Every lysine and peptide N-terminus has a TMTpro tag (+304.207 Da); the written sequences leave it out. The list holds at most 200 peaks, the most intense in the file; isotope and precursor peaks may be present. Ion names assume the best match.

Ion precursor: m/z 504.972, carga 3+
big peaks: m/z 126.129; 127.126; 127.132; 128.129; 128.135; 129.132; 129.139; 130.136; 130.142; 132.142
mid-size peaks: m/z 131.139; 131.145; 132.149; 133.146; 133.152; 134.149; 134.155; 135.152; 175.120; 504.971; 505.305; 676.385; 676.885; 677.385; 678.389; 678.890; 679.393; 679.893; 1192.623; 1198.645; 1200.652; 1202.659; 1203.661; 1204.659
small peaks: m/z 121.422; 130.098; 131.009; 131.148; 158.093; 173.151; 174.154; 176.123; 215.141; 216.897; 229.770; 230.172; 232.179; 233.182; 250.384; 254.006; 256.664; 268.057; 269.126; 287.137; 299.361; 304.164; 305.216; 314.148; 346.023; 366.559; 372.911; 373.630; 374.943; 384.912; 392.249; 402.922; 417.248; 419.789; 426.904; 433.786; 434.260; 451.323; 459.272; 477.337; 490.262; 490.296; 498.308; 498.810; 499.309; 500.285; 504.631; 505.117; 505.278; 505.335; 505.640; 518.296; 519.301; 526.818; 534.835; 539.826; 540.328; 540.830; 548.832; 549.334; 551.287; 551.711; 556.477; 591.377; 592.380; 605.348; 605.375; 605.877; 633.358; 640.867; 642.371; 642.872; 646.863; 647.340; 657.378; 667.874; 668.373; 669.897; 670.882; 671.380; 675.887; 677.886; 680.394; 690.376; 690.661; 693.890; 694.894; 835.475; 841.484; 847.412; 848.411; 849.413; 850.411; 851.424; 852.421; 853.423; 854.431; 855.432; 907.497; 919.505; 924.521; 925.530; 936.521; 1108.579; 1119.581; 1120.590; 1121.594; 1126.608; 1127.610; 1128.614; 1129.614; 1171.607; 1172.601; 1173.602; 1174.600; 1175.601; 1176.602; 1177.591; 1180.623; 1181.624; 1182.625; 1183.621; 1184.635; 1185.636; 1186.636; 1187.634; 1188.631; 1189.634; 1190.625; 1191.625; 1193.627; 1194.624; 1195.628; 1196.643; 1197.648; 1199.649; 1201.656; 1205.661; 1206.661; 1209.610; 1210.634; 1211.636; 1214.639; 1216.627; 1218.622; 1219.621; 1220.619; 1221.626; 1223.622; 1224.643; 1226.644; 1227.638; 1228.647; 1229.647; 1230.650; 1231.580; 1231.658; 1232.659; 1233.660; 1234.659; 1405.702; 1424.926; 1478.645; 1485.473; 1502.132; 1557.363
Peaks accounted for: y1 +R at 175.120 | y2 +E at 304.164 | y3 +L at 417.248 | y4 +T at 518.296 | y5 +E at 647.340 | y6^2+ +K at 540.328 | b1 +E at 434.260 | b2^2+ +K at 433.786 | b3^2+ +E at 498.308 | b4^2+ +T at 548.832 | b5^2+ +L at 605.375 | b6^2+ +E at 669.897 | y1-NH3 at 158.093 | y2-NH3 at 287.137 | y4-H2O at 500.285 | b4-H2O^2+ at 539.826 | p^3+ at 504.971 | tag ion at 305.216 | reporter ion at 126.129 | reporter ion at 127.126 | reporter ion at 127.132 | reporter ion at 128.129 | reporter ion at 128.135 | reporter ion at 129.132 | reporter ion at 129.139 | reporter ion at 130.136 | reporter ion at 130.142 | reporter ion at 131.139 | reporter ion at 131.145 | reporter ion at 131.148 | reporter ion at 132.142 | reporter ion at 132.149 | reporter ion at 133.146 | reporter ion at 133.152 | reporter ion at 134.149 | reporter ion at 134.155 | reporter ion at 135.152 | y1 13C at 176.123 | b3^2+ 13C at 498.810 | b3^2+ 13C2 at 499.309 | p^3+ 13C at 505.305 | p^3+ 13C2 at 505.640 | y4 13C at 519.301 | y6^2+ 13C at 540.830 | b4^2+ 13C at 549.334 | b5^2+ 13C at 605.877
Peptide call: EKETLER
Match confidence: 99%
Modified residues: only the fixed ones | Formula: C53[13C]14H115N13[15N]4O21 | Calculated mass: 1511.8805 Da | Share of listed intensity explained: 63% | Bond coverage: 6 of 6 | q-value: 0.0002 | Residues whose order the peaks leave open: none

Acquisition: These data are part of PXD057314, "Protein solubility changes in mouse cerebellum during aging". This one is from Mus musculus. Sample details: run type: fraction series; material: cerebellum; fraction: 54. Proteins were cut into peptides with trypsin. Instrument used: Orbitrap Exploris 480. Fragmentation used: HCD.